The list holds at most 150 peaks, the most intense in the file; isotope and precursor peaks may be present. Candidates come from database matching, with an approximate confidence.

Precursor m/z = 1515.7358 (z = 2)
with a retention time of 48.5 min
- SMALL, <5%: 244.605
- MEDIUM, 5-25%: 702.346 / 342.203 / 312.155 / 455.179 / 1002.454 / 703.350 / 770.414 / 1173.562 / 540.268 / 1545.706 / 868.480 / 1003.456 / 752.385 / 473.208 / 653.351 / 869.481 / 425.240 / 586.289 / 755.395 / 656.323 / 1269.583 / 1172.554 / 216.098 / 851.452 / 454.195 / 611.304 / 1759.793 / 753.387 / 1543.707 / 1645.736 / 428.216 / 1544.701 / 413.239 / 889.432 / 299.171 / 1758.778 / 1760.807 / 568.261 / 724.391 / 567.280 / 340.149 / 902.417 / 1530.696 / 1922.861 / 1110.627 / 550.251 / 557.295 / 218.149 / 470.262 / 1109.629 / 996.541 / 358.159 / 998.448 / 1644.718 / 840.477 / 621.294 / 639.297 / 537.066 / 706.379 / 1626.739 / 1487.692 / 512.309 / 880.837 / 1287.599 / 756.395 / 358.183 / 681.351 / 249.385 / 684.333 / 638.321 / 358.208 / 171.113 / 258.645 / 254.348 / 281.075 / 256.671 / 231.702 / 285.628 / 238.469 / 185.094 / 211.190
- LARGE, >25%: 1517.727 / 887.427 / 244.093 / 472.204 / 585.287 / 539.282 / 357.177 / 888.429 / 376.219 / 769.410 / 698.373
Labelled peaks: int(AV) = 171.113; a2 = 216.098; y2 = 218.149; b2 = 244.093; int(AVQ) = 299.171; b3-NH3 = 340.149; int(LDL) = 342.203; b3 = 357.177; int(ELD) = 358.159; b3+i = 358.183; y4-H2O = 358.208; y4 = 376.219; int(DLLA) = 413.239; int(E[Methyl]NGL) = 428.216; b4-H2O = 454.195; b4-NH3 = 455.179; b4 = 472.204; b4+i = 473.208; y5 = 539.282; a5 = 557.295; b5-H2O = 567.280; b5-NH3 = 568.261; b5 = 585.287; b5+i = 586.289; b6-NH3 = 681.351; y6-H2O = 684.333; b6 = 698.373; y6 = 702.346; y6+i = 703.350; b7-NH3 = 752.385; b7-NH3+i = 753.387; b7 = 769.410; b7+i = 770.414; a8 = 840.477; b8-NH3 = 851.452; b8 = 868.480; b8+i = 869.481; y8 = 887.427; y8+i = 888.429; y8+2i = 889.432; b9 = 996.541; y9 = 1002.454; y9+i = 1003.456; b10 = 1109.629; b10+i = 1110.627; y11 = 1172.554; y11+i = 1173.562; y12-NH3 = 1269.583; y15 = 1543.707; y15+i = 1544.701; y15+2i = 1545.706; y16-H2O = 1626.739
Proposed peptide: NELDLLAVQLYNTGGE[Methyl]NGLDGQYYGTAK (fairly confident, 85%)
Chemical formula: C133H204N34O47
Calculated monoisotopic mass: 3029.4618 Da
Precursor error: -1.6 ppm
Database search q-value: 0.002
Source protein: Chitinase ChiA (chiA, A5FB63)
Location: 1341-1368
Taxon: Flavobacterium johnsoniae
Observed mass: 3029.457 Da
Residues whose order the peaks leave open: N1-E2, Y11-T13, G14-N17, G18-L19, G21-Q22, G25-T26, A27-K28

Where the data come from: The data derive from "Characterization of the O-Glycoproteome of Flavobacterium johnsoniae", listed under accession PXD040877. Sample: Flavobacterium johnsoniae UW101. Sample details: strain: UW101; extract: SDS-PAGE gel bands, trypsin digest. Proteins were cut into peptides with trypsin. Mass spectrometer used: Orbitrap Fusion Lumos.